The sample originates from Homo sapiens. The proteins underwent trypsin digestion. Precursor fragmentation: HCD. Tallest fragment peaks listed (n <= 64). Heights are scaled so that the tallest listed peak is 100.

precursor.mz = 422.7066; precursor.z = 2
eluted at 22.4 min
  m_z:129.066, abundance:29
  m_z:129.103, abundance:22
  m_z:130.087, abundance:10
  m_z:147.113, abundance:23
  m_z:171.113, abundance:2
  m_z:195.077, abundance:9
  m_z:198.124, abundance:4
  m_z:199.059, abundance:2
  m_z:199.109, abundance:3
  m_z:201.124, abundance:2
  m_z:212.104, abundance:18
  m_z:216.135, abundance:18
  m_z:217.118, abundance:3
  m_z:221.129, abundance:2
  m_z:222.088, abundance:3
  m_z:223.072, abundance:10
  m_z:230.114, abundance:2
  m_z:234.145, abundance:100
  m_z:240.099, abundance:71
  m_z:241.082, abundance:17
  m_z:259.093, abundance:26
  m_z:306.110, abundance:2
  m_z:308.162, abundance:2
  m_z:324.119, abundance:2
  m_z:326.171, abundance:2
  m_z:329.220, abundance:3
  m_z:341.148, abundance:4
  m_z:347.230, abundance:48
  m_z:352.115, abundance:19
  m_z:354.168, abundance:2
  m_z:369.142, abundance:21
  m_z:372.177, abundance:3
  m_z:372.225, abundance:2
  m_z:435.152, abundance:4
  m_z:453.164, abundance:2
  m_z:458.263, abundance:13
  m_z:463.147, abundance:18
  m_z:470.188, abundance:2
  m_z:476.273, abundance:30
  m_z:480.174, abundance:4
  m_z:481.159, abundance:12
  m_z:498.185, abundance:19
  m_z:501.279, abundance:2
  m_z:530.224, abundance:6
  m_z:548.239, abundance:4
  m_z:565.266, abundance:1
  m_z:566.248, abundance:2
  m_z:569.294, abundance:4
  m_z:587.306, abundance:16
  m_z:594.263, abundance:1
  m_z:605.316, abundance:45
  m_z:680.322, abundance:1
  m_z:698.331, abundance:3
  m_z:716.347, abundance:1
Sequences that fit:
  (pyro)-QQEEISK | 99%
Modified residues: cyclisation to pyroglutamate on the N-terminus; Elemental formula: C35H57N9O15; Monoisotopic mass: 843.3974 Da; Share of listed intensity explained: 84%; Bond coverage: 5 of 6; Observed mass: 843.399 Da; Order not fixed by the main ion series: Q1-Q2
Explained peaks:
  m_z:129.066, abundance:29, assignment:unassigned
  m_z:129.103, abundance:22, assignment:y1-H2O
  m_z:130.087, abundance:10, assignment:y1-NH3
  m_z:147.113, abundance:23, assignment:y1
  m_z:171.113, abundance:2, assignment:unassigned
  m_z:195.077, abundance:9, assignment:unassigned
  m_z:198.124, abundance:4, assignment:unassigned
  m_z:199.059, abundance:2, assignment:unassigned
  m_z:199.109, abundance:3, assignment:unassigned
  m_z:201.124, abundance:2, assignment:internal IS
  m_z:212.104, abundance:18, assignment:a2
  m_z:216.135, abundance:18, assignment:y2-H2O
  m_z:217.118, abundance:3, assignment:y2-NH3
  m_z:221.129, abundance:2, assignment:unassigned
  m_z:222.088, abundance:3, assignment:b2-H2O
  m_z:223.072, abundance:10, assignment:b2-NH3
  m_z:230.114, abundance:2, assignment:unassigned
  m_z:234.145, abundance:100, assignment:y2
  m_z:240.099, abundance:71, assignment:b2
  m_z:241.082, abundance:17, assignment:internal EE-H2O
  m_z:259.093, abundance:26, assignment:internal EE
  m_z:306.110, abundance:2, assignment:unassigned
  m_z:308.162, abundance:2, assignment:unassigned
  m_z:324.119, abundance:2, assignment:unassigned
  m_z:326.171, abundance:2, assignment:unassigned
  m_z:329.220, abundance:3, assignment:y3-H2O
  m_z:341.148, abundance:4, assignment:a3
  m_z:347.230, abundance:48, assignment:y3
  m_z:352.115, abundance:19, assignment:b3-NH3
  m_z:354.168, abundance:2, assignment:internal EEI-H2O
  m_z:369.142, abundance:21, assignment:b3
  m_z:372.177, abundance:3, assignment:internal EEI
  m_z:372.225, abundance:2, assignment:unassigned
  m_z:435.152, abundance:4, assignment:unassigned
  m_z:453.164, abundance:2, assignment:unassigned
  m_z:458.263, abundance:13, assignment:y4-H2O
  m_z:463.147, abundance:18, assignment:unassigned
  m_z:470.188, abundance:2, assignment:a4
  m_z:476.273, abundance:30, assignment:y4
  m_z:480.174, abundance:4, assignment:b4-H2O
  m_z:481.159, abundance:12, assignment:b4-NH3
  m_z:498.185, abundance:19, assignment:b4
  m_z:501.279, abundance:2, assignment:unassigned
  m_z:530.224, abundance:6, assignment:unassigned
  m_z:548.239, abundance:4, assignment:unassigned
  m_z:565.266, abundance:1, assignment:unassigned
  m_z:566.248, abundance:2, assignment:unassigned
  m_z:569.294, abundance:4, assignment:unassigned
  m_z:587.306, abundance:16, assignment:y5-H2O
  m_z:594.263, abundance:1, assignment:unassigned
  m_z:605.316, abundance:45, assignment:y5
  m_z:680.322, abundance:1, assignment:unassigned
  m_z:698.331, abundance:3, assignment:unassigned
  m_z:716.347, abundance:1, assignment:y6-NH3